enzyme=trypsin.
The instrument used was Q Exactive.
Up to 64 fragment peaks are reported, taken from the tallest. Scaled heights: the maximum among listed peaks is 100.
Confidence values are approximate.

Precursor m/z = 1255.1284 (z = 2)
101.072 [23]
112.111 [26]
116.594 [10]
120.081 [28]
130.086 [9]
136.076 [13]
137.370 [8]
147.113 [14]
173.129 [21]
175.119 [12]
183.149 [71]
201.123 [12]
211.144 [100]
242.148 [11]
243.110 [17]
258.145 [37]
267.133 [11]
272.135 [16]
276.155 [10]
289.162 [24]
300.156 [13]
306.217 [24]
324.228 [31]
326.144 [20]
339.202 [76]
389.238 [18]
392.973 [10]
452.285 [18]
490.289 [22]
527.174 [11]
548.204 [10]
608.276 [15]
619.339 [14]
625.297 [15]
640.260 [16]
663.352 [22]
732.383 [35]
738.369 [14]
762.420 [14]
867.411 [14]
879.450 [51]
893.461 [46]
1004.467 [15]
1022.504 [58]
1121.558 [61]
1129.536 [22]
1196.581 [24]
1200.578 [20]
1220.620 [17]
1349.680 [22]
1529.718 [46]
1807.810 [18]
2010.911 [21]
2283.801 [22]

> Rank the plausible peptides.
LPLQGNDEITDLASYFNQTIEK (0.99)

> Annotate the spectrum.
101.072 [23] [immonium Q]
112.111 [26] [unknown]
116.594 [10] [unknown]
120.081 [28] [immonium F]
130.086 [9] [y1-NH3]
136.076 [13] [immonium Y]
137.370 [8] [unknown]
147.113 [14] [y1]
173.129 [21] [unknown]
175.119 [12] [unknown]
183.149 [71] [a2]
201.123 [12] [unknown]
211.144 [100] [b2]
242.148 [11] [internal LQ]
243.110 [17] [internal NQ]
258.145 [37] [y2-H2O]
267.133 [11] [unknown]
272.135 [16] [unknown]
276.155 [10] [y2]
289.162 [24] [unknown]
300.156 [13] [internal DLA]
306.217 [24] [b3-H2O]
324.228 [31] [b3]
326.144 [20] [unknown]
339.202 [76] [internal PLQ]
389.238 [18] [y3]
392.973 [10] [unknown]
452.285 [18] [b4]
490.289 [22] [y4]
527.174 [11] [unknown]
548.204 [10] [unknown]
608.276 [15] [unknown]
619.339 [14] [unknown]
625.297 [15] [unknown]
640.260 [16] [unknown]
663.352 [22] [unknown]
732.383 [35] [y6]
738.369 [14] [b7]
762.420 [14] [unknown]
867.411 [14] [b8]
879.450 [51] [y7]
893.461 [46] [unknown]
1004.467 [15] [unknown]
1022.504 [58] [unknown]
1121.558 [61] [unknown]
1129.536 [22] [y9]
1196.581 [24] [b11]
1200.578 [20] [y10]
1220.620 [17] [unknown]
1349.680 [22] [unknown]
1529.718 [46] [y13]
1807.810 [18] [unknown]
2010.911 [21] [unknown]
2283.801 [22] [unknown]

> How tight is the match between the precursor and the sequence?
Error in ppm: +1.5 (calculated m/z 1255.1265).